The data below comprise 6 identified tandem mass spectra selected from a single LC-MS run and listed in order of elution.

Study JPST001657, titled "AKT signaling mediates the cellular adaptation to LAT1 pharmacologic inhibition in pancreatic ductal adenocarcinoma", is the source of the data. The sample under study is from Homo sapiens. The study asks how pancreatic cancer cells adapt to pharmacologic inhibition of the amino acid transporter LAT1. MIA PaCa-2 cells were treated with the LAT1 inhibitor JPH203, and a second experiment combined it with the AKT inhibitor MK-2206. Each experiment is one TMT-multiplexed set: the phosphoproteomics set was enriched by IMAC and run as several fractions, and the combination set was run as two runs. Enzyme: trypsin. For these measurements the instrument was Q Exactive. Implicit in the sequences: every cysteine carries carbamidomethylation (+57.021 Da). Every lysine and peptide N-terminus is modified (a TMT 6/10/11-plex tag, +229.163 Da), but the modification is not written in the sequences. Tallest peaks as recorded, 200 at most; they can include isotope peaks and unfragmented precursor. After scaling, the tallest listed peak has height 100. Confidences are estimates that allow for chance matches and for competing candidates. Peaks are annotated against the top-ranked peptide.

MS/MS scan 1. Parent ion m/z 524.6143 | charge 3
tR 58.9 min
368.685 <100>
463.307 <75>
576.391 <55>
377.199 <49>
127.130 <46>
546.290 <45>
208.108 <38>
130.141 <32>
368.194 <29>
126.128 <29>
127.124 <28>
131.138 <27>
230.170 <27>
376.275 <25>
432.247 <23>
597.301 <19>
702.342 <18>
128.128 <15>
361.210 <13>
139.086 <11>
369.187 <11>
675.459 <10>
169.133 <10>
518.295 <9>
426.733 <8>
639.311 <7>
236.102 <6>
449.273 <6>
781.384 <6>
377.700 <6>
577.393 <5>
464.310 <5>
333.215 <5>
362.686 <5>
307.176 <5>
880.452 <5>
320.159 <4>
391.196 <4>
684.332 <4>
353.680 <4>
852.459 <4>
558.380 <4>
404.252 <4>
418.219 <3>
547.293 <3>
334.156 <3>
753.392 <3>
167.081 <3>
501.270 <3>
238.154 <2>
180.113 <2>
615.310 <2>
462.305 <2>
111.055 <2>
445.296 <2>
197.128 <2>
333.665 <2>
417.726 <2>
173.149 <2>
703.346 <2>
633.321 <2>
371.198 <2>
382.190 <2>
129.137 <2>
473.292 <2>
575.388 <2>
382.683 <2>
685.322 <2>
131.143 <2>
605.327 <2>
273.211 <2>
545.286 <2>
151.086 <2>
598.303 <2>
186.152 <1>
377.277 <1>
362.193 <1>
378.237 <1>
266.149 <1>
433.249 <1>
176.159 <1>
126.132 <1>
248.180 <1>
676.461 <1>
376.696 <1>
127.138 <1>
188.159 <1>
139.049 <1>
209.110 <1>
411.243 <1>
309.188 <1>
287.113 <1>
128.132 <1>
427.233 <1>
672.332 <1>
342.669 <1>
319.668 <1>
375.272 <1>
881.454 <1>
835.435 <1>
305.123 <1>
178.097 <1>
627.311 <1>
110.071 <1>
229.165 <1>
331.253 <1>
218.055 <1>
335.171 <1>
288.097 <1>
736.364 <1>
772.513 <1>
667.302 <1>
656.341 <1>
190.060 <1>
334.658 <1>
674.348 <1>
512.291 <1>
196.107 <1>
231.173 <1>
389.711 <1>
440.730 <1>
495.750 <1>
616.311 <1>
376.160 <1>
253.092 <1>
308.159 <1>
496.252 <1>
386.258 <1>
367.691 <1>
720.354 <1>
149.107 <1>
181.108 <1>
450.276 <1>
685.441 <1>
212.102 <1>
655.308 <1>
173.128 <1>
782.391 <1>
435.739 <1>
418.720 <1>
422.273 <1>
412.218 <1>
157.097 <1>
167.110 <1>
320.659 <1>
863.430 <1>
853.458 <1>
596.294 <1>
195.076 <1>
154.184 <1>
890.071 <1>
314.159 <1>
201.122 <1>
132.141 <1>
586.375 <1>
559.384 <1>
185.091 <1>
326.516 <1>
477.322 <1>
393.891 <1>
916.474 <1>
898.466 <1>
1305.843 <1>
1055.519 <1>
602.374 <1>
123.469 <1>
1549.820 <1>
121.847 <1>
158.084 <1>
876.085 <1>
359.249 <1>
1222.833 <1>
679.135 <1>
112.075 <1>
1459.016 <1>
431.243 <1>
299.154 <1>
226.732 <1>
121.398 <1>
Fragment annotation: 376.275 = y1; 463.307 = y2; 576.391 = y3; 675.459 = y4; 772.513 = y5; 361.210 = b1; 432.247 = b2; 546.290 = b3; 633.321 = b4; 359.249 = y1-NH3; 445.296 = y2-H2O; 558.380 = y3-H2O; 615.310 = b4-H2O; 702.342 = b5-H3PO4; 898.466 = b7-H3PO4; 333.215 = a1; 404.252 = a2; 518.295 = a3; 605.327 = a4; 169.133 = int(PV-CO); 173.128 = int(LS-CO); 197.128 = int(PV); 201.122 = int(LS); 230.170 = whole tag; 126.128 = reporter; 126.132 = reporter; 127.124 = reporter; 127.130 = reporter; 127.138 = reporter; 128.128 = reporter; 128.132 = reporter; 129.137 = reporter; 130.141 = reporter; 131.138 = reporter; 131.143 = reporter; 132.141 = reporter isotope; 231.173 = whole tag isotope; 377.277 = y1 isotope; 433.249 = b2 isotope; 464.310 = y2 isotope; 547.293 = b3 isotope; 559.384 = y3-H2O isotope; 577.393 = y3 isotope; 616.311 = b4-H2O isotope; 676.461 = y4 isotope; 703.346 = b5-H3PO4 isotope
Call: MANSS(ph)PVLSK (prob. 0.98)

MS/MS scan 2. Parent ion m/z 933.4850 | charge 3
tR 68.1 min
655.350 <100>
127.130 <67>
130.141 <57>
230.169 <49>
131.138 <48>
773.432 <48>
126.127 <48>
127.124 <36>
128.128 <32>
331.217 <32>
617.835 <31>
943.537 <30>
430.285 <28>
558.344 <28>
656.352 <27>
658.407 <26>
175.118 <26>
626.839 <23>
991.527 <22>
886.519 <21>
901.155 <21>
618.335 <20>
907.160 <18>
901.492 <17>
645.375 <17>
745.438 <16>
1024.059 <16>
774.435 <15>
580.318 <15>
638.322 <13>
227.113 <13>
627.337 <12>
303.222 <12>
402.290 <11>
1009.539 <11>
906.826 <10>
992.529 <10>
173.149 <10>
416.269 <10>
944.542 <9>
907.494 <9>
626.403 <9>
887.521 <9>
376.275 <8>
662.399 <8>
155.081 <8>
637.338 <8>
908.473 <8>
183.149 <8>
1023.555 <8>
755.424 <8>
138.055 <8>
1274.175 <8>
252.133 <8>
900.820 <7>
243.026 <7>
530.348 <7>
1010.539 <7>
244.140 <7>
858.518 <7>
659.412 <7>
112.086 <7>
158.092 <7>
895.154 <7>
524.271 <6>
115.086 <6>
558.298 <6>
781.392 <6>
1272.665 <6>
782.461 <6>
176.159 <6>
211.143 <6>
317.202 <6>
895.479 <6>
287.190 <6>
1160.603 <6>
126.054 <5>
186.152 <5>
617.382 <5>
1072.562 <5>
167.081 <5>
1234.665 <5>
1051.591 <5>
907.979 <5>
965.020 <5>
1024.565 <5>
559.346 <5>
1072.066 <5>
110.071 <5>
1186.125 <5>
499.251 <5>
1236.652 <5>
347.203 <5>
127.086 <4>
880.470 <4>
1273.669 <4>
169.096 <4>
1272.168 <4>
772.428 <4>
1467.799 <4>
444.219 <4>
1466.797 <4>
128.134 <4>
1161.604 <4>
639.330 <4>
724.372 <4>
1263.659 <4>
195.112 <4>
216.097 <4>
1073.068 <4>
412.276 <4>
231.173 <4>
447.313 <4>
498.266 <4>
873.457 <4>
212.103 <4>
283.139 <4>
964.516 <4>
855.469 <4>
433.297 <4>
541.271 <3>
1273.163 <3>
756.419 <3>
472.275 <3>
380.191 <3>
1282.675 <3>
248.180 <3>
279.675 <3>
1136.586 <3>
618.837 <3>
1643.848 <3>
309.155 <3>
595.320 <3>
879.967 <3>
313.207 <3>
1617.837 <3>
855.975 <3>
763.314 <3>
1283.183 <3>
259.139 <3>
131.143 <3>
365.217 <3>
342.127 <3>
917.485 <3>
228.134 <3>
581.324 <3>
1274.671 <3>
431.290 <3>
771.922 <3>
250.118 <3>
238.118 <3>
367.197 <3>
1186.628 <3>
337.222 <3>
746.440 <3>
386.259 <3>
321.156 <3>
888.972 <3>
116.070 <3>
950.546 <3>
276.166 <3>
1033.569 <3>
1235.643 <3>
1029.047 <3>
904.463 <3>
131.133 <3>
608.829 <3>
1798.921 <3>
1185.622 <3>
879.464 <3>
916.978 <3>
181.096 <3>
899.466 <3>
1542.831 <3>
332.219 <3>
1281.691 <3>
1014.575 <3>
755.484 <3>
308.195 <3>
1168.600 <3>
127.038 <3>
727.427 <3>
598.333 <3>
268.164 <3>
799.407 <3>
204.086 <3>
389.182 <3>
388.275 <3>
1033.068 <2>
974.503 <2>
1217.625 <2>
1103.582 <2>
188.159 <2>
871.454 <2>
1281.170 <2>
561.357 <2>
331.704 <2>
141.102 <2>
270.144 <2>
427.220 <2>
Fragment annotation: 175.118 = y1; 276.166 = y2; 347.203 = y3; 558.298 = y5; 655.350 = y6; 331.217 = b1; 430.285 = b2; 558.344 = b3; 645.375 = b4; 773.432 = b5; 886.519 = b6; 943.537 = b7; 1466.797 = b12; 855.469 = b14^2+; 158.092 = y1-NH3; 259.139 = y2-NH3; 444.219 = y4-NH3; 541.271 = y5-NH3; 637.338 = y6-H2O; 638.322 = y6-NH3; 724.372 = y7-H3PO4; 781.392 = y8-H3PO4; 991.527 = y10-H3PO4; 1234.665 = y12-H3PO4; 617.835 = y12-H3PO4^2+; 879.464 = y17-H3PO4^2+; 907.979 = y18-H3PO4^2+; 964.516 = y19-H3PO4^2+; 1072.066 = y21-H3PO4^2+; 1185.622 = y23-H3PO4^2+; 412.276 = b2-H2O; 755.424 = b5-H2O; 1023.555 = b8-NH3; 1160.603 = b20-H2O^2+; 1217.625 = b21-H2O^2+; 303.222 = a1; 402.290 = a2; 530.348 = a3; 617.382 = a4; 745.438 = a5; 858.518 = a6; 900.820 = precursor-H3PO4^3+; 127.086 = int(GP-CO); 155.081 = int(GP); 183.149 = int(PL-CO); 195.112 = int(PP); 211.143 = int(PL); 212.103 = int(PN); 216.097 = int(QS); 228.134 = int(VQ); 244.140 = int(SR); 252.133 = int(GPP); 268.164 = int(IGP); 283.139 = int(PNA); 308.195 = int(PPL); 309.155 = int(PPN); 365.217 = int(IGPP); 380.191 = int(PPNA); 427.220 = int(PLTD); 524.271 = int(PPLTD); 112.086 = R-NH3 immonium; 230.169 = whole tag; 126.127 = reporter; 127.124 = reporter; 127.130 = reporter; 128.128 = reporter; 128.134 = reporter; 130.141 = reporter; 131.133 = reporter; 131.138 = reporter; 131.143 = reporter; 231.173 = whole tag isotope; 332.219 = b1 isotope; 431.290 = b2 isotope; 559.346 = b3 isotope; 618.335 = y12-H3PO4^2+ isotope; 618.837 = y12-H3PO4^2+ 2nd isotope; 639.330 = y6-NH3 isotope; 656.352 = y6 isotope; 746.440 = a5 isotope; 774.435 = b5 isotope; 855.975 = b14^2+ isotope; 879.967 = y17-H3PO4^2+ isotope; 880.470 = y17-H3PO4^2+ 2nd isotope; 887.521 = b6 isotope; 901.155 = precursor-H3PO4^3+ isotope; 901.492 = precursor-H3PO4^3+ 2nd isotope; 944.542 = b7 isotope; 965.020 = y19-H3PO4^2+ isotope; 992.529 = y10-H3PO4 isotope; 1024.565 = b8-NH3 isotope; 1072.562 = y21-H3PO4^2+ isotope; 1073.068 = y21-H3PO4^2+ 2nd isotope; 1186.125 = y23-H3PO4^2+ isotope; 1186.628 = y23-H3PO4^2+ 2nd isotope; 1467.799 = b12 isotope
Call: TVQSQIGPPLTDSRPLGS(ph)PPNATR (prob. 0.99)

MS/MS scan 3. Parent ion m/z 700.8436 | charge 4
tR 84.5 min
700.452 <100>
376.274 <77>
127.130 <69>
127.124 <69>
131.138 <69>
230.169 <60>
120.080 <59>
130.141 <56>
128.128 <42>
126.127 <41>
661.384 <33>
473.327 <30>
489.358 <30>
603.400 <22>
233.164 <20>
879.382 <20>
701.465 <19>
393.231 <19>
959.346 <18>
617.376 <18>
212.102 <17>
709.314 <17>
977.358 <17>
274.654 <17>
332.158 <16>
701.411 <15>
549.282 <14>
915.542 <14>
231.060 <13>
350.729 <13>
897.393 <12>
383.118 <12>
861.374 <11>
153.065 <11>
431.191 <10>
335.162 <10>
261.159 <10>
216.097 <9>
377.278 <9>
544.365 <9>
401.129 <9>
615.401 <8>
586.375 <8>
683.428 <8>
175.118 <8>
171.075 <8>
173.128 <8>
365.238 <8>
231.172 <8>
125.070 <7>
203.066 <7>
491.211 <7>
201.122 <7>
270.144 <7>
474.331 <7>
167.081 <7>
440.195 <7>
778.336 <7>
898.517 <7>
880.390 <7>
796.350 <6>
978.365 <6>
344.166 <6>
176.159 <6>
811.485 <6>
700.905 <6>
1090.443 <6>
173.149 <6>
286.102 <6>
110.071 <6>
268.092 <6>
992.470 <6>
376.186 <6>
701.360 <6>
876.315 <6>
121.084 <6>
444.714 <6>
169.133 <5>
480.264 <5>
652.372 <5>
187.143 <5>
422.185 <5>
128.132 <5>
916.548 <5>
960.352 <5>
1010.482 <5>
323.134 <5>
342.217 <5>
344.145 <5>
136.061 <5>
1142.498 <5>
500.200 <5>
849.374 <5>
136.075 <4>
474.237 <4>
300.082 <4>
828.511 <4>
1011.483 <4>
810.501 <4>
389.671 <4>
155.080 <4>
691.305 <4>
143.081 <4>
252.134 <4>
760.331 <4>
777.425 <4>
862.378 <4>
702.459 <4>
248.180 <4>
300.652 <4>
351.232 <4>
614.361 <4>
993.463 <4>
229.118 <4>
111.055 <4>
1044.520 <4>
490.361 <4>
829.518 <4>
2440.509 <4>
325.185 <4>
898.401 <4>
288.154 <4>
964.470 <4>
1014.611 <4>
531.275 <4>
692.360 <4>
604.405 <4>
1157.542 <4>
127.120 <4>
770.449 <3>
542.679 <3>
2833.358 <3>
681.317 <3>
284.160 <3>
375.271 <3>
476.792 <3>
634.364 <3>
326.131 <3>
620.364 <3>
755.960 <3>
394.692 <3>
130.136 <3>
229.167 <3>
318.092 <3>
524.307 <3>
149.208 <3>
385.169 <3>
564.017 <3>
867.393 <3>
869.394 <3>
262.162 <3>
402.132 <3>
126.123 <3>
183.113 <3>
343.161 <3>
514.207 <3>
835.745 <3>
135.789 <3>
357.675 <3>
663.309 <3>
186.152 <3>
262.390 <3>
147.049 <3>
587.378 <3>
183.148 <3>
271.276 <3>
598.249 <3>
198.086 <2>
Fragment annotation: 376.274 = y1; 489.358 = y2; 603.400 = y3; 350.729 = y4^2+; 828.511 = y5; 915.542 = y6; 1014.611 = y7; 393.231 = b1; 480.264 = b2; 586.375 = y3-NH3; 683.428 = y4-NH3; 342.217 = y4-NH3^2+; 811.485 = y5-NH3; 898.517 = y6-NH3; 549.282 = b3-H3PO4; 709.314 = b4-H3PO4; 796.350 = b5-H3PO4; 876.315 = b5-H2O; 897.393 = b6-H3PO4; 977.358 = b6-H2O; 1010.482 = b7-H3PO4; 1090.443 = b7-H2O; 1157.542 = b8-H3PO4; 365.238 = a1; 270.144 = int(STV-H2O); 288.154 = int(STV); 300.082 = int(DDS-H2O); 318.092 = int(DDS); 325.185 = int(PNL); 344.145 = int(LDD); 376.186 = int(FLD); 491.211 = int(FLDD); 120.080 = F immonium; 136.075 = Y immonium; 230.169 = whole tag; 126.123 = reporter; 126.127 = reporter; 127.120 = reporter; 127.124 = reporter; 127.130 = reporter; 128.128 = reporter; 128.132 = reporter; 130.136 = reporter; 130.141 = reporter; 131.138 = reporter; 121.084 = F immonium isotope; 231.172 = whole tag isotope; 351.232 = y4^2+ isotope; 377.278 = y1 isotope; 490.361 = y2 isotope; 587.378 = y3-NH3 isotope; 604.405 = y3 isotope; 829.518 = y5 isotope; 898.401 = b6-H3PO4 isotope; 916.548 = y6 isotope; 978.365 = b6-H2O isotope; 1011.483 = b7-H3PO4 isotope
Call: YSS(ph)CSTIFLDDSTVSQPNLK (prob. 0.90)

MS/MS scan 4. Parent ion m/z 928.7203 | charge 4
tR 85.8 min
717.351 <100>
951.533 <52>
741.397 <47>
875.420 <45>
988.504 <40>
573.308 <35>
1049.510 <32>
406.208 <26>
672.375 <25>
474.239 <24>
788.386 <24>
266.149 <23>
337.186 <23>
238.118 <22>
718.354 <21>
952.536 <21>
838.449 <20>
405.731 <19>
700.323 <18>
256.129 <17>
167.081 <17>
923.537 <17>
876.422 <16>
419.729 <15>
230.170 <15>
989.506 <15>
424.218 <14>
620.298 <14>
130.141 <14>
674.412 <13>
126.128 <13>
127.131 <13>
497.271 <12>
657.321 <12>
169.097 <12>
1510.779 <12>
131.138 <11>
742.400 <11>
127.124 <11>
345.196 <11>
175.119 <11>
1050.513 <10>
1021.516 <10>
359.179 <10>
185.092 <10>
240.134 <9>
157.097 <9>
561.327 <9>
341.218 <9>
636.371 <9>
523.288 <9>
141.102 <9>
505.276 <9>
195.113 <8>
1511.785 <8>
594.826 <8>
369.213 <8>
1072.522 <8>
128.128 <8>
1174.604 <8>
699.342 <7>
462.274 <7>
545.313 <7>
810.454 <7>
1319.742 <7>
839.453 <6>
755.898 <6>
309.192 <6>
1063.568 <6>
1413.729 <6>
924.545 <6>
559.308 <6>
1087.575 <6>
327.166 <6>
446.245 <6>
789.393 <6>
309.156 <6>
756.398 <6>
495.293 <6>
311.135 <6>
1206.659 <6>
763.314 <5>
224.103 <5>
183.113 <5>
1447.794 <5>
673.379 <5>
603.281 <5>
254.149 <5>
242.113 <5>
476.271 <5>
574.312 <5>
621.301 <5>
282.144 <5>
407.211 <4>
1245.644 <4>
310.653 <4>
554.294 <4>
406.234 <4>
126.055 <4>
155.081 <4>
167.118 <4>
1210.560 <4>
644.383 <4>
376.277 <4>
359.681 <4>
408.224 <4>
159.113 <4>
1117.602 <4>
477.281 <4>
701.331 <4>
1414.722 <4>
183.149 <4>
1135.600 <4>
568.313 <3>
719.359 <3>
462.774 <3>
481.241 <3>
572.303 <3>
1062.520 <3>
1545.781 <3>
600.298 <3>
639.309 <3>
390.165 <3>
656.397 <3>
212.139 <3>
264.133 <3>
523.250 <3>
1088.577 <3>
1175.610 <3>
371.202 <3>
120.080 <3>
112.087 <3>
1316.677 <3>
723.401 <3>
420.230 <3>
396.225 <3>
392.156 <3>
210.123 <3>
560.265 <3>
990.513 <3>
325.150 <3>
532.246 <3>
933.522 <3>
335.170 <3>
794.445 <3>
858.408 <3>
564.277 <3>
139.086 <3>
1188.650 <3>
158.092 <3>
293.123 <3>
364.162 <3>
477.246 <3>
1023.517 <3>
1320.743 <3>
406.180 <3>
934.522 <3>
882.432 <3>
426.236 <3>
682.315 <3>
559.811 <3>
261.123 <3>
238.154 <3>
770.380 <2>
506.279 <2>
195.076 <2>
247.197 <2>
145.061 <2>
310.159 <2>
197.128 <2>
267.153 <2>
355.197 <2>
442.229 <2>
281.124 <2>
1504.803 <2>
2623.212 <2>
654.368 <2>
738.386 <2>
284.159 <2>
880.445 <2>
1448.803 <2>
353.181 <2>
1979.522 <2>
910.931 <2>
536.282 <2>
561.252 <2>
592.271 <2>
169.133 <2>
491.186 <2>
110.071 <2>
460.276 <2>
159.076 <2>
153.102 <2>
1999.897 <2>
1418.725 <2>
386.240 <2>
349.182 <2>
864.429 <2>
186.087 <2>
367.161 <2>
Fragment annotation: 175.119 = y1; 349.182 = y3; 523.250 = y5; 620.298 = y6; 310.653 = y6^2+; 717.351 = y7; 359.179 = y7^2+; 788.386 = y8; 875.420 = y9; 988.504 = y10; 1087.575 = y11; 1174.604 = y12; 1245.644 = y13; 1316.677 = y14; 1413.729 = y15; 1510.779 = y16; 755.898 = y16^2+; 345.196 = b1; 474.239 = b2; 573.308 = b3; 672.375 = b4; 1049.510 = b7; 1545.781 = b12; 158.092 = y1-NH3; 699.342 = y7-H2O; 700.323 = y7-NH3; 770.380 = y8-H2O; 654.368 = b4-H2O; 741.397 = b5-H3PO4; 838.449 = b6-H3PO4; 951.533 = b7-H3PO4; 1206.659 = b10-H3PO4; 1319.742 = b11-H3PO4; 1447.794 = b12-H3PO4; 446.245 = a2; 545.313 = a3; 644.383 = a4; 1021.516 = a7; 141.102 = int(AP-CO); 145.061 = int(SG); 155.081 = int(GP); 157.097 = int(PS-CO); 159.076 = int(SA); 167.081 = int(PS-H2O); 167.118 = int(PP-CO); 169.097 = int(AP); 185.092 = int(PS); 186.087 = int(QG); 195.113 = int(PP); 224.103 = int(GPS-H2O); 238.118 = int(PSA-H2O); 240.134 = int(PAA); 242.113 = int(GPS); 256.129 = int(PSA); 264.133 = int(PPS-H2O); 266.149 = int(APP); 282.144 = int(PPS); 327.166 = int(PAAS); 337.186 = int(APPA); 353.181 = int(SAPP); 369.213 = int(LPSA); 396.225 = int(LQGP); 424.218 = int(PPAAS); 426.236 = int(PAASV); 442.229 = int(PSGSL); 497.271 = int(PSALQ); 523.288 = int(PPAASV); 554.294 = int(PSALQG); 112.087 = R-NH3 immonium; 230.170 = whole tag; 126.128 = reporter; 127.124 = reporter; 127.131 = reporter; 128.128 = reporter; 130.141 = reporter; 131.138 = reporter; 267.153 = int(APP) isotope; 359.681 = y7^2+ isotope; 574.312 = b3 isotope; 621.301 = y6 isotope; 673.379 = b4 isotope; 701.331 = y7-NH3 isotope; 718.354 = y7 isotope; 719.359 = y7 2nd isotope; 742.400 = b5-H3PO4 isotope; 756.398 = y16^2+ isotope; 789.393 = y8 isotope; 839.453 = b6-H3PO4 isotope; 876.422 = y9 isotope; 952.536 = b7-H3PO4 isotope; 989.506 = y10 isotope; 990.513 = y10 2nd isotope; 1050.513 = b7 isotope; 1088.577 = y11 isotope; 1175.610 = y12 isotope; 1320.743 = b11-H3PO4 isotope; 1414.722 = y15 isotope; 1448.803 = b12-H3PO4 isotope; 1511.785 = y16 isotope
Call: DEVVS(ph)PLPSALQGPSGSLSAPPAASVISAPPSSSSR (prob. 0.99)

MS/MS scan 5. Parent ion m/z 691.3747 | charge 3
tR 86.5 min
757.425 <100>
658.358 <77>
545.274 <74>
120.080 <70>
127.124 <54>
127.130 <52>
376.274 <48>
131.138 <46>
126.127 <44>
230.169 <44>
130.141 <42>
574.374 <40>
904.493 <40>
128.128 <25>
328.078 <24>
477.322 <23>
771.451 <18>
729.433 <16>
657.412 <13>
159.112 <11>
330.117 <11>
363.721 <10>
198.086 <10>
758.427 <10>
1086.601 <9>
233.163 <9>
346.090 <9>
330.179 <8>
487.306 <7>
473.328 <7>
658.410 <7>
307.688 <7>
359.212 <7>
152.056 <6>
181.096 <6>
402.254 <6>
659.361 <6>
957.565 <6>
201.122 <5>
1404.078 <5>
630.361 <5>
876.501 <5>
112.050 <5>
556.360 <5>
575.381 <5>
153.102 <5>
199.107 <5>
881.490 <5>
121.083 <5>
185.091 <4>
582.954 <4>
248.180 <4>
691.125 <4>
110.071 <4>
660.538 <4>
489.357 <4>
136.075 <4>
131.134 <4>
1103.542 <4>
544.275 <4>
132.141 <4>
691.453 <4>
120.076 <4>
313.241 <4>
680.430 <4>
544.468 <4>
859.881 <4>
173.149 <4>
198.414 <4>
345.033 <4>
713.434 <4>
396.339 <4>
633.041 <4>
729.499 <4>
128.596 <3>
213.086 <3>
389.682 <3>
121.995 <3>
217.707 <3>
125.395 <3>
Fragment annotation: 376.274 = y1; 477.322 = y2; 574.374 = y3; 359.212 = b1; 545.274 = b3; 658.358 = b4; 757.425 = b5; 904.493 = b6; 556.360 = y3-H2O; 657.412 = y4-H3PO4; 771.451 = y5-H3PO4; 1086.601 = b8-H2O; 402.254 = a2; 630.361 = a4; 729.433 = a5; 876.501 = a6; 181.096 = int(PT-H2O); 199.107 = int(PT); 201.122 = int(IS); 120.080 = F immonium; 230.169 = whole tag; 126.127 = reporter; 127.124 = reporter; 127.130 = reporter; 128.128 = reporter; 130.141 = reporter; 131.134 = reporter; 131.138 = reporter; 121.083 = F immonium isotope; 132.141 = reporter isotope; 575.381 = y3 isotope; 658.410 = y4-H3PO4 isotope; 659.361 = b4 isotope; 758.427 = b5 isotope
Call: EADLVFISVNT(ph)PTK (prob. 0.98)

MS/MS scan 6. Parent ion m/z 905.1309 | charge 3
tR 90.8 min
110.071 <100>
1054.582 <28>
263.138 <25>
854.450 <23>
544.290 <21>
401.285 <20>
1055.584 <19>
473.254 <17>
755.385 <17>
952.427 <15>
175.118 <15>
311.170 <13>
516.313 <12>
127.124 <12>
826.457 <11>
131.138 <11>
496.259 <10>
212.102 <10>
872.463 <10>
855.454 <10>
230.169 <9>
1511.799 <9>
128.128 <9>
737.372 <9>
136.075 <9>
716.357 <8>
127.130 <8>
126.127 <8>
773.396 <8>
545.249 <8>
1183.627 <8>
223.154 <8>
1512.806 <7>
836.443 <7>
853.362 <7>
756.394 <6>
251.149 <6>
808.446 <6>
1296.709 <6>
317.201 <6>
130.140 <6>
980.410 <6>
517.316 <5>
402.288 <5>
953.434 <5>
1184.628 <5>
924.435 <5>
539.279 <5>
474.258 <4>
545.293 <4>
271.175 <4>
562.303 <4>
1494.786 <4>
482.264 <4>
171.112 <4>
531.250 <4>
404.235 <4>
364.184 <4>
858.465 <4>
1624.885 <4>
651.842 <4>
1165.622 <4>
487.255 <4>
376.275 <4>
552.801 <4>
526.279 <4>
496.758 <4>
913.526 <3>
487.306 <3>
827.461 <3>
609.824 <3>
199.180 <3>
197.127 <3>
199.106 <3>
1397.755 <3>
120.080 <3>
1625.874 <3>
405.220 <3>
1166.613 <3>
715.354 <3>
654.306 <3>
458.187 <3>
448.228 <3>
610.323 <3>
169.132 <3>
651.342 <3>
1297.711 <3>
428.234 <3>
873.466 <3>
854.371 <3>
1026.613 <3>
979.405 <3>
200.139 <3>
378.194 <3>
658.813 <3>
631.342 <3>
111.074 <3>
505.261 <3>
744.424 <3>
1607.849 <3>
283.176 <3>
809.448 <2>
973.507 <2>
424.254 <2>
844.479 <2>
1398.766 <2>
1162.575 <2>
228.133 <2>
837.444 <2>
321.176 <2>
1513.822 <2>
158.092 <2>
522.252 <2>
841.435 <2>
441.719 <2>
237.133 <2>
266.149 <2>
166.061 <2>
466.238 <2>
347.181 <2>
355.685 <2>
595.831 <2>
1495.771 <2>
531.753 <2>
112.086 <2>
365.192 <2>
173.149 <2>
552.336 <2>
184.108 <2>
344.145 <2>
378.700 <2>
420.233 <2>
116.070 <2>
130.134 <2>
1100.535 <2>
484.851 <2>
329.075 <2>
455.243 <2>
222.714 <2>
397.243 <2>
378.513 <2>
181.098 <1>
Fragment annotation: 175.118 = y1; 401.285 = y3; 516.313 = y4; 631.342 = y5; 744.424 = y6; 858.465 = y7; 1054.582 = y9; 1183.627 = y10; 1296.709 = y11; 1397.755 = y12; 1511.799 = y13; 1624.885 = y14; 317.201 = b1; 404.235 = b2; 853.362 = b6; 952.427 = b7; 545.249 = b8^2+; 658.813 = b10^2+; 158.092 = y1-NH3; 271.175 = y2-NH3; 841.435 = y7-NH3; 1165.622 = y10-H2O; 1494.786 = y13-NH3; 1607.849 = y14-NH3; 473.254 = b3-H3PO4; 544.290 = b4-H3PO4; 755.385 = b6-H3PO4; 854.450 = b7-H3PO4; 496.259 = b8-H3PO4^2+; 552.801 = b9-H3PO4^2+; 609.824 = b10-H3PO4^2+; 924.435 = a7; 872.463 = precursor-H3PO4^3+; 169.132 = int(PV-CO); 184.108 = int(PN-CO); 197.127 = int(PV); 200.139 = int(IN-CO); 212.102 = int(PN); 223.154 = int(HI-CO); 228.133 = int(IN); 237.133 = int(VH); 251.149 = int(HI); 311.170 = int(PNV); 344.145 = int(IDD); 365.192 = int(HIN); 424.254 = int(PVNI); 448.228 = int(PNVH); 458.187 = int(NIDD); 466.238 = int(HINT); 539.279 = int(PVNID); 654.306 = int(PVNIDD); 110.071 = H immonium; 112.086 = R-NH3 immonium; 230.169 = whole tag; 126.127 = reporter; 127.124 = reporter; 127.130 = reporter; 128.128 = reporter; 130.134 = reporter; 130.140 = reporter; 131.138 = reporter; 111.074 = H immonium isotope; 402.288 = y3 isotope; 474.258 = b3-H3PO4 isotope; 496.758 = b8-H3PO4^2+ isotope; 517.316 = y4 isotope; 545.293 = b4-H3PO4 isotope; 610.323 = b10-H3PO4^2+ isotope; 756.394 = b6-H3PO4 isotope; 854.371 = b6 isotope; 855.454 = b7-H3PO4 isotope; 953.434 = b7 isotope; 1055.584 = y9 isotope; 1184.628 = y10 isotope; 1297.711 = y11 isotope; 1398.766 = y12 isotope; 1512.806 = y13 isotope; 1513.822 = y13 2nd isotope
Call: SSS(ph)APNVHINTIEPVNIDDLIR (prob. 0.95)